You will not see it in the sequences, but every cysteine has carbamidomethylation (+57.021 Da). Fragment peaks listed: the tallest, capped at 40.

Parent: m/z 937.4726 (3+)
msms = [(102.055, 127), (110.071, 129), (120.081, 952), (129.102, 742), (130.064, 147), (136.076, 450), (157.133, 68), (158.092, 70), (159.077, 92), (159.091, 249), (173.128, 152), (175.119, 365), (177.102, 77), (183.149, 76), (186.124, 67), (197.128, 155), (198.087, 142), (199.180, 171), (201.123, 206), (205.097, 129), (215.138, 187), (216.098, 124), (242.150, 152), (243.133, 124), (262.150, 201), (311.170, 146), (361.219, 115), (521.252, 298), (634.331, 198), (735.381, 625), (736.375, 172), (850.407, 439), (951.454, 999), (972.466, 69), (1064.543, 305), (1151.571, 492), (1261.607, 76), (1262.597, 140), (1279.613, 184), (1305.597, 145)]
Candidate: VKWDENVTGFEIIQSITDTLCVSR
Posterior probability: 0.98
Other candidates: nothing close
Precursor error: +0.1 ppm
Share of listed intensity explained: 76%
Bonds covered: 12 of 23
Protein match: StAR-related lipid transfer protein 5 (STARD5, Q9NSY2)
Species: Homo sapiens
Precursor neutral mass: 2809.396 Da
Residues the ladder does not order: V1-T8, G9-E11, I12-Q14
Fragment matches: y8 = 951.454, imm(F) = 120.081, y6 = 735.381, y10 = 1151.571, y7 = 850.407, y1 = 175.119, y9 = 1064.543, y4 = 521.252, imm(W) = 159.091, internal-VT = 201.123, y2 = 262.150, y5 = 634.331, internal-IT = 215.138, internal-IT-H2O = 197.128, internal-VT-CO = 173.128, internal-IQ = 242.150, b11 = 1305.597, internal-QS-H2O = 198.087, y11-NH3 = 1262.597, internal-GF = 205.097, imm(E) = 102.055, internal-EI = 243.133, internal-QS = 216.098, y3 = 361.219, internal-TG = 159.077, internal-GF-CO = 177.102, y11-H2O = 1261.607, y1-NH3 = 158.092, b8 = 972.466

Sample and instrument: The sample analysed here came from Homo sapiens. The proteins had been digested by trypsin. The method of fragmentation was HCD.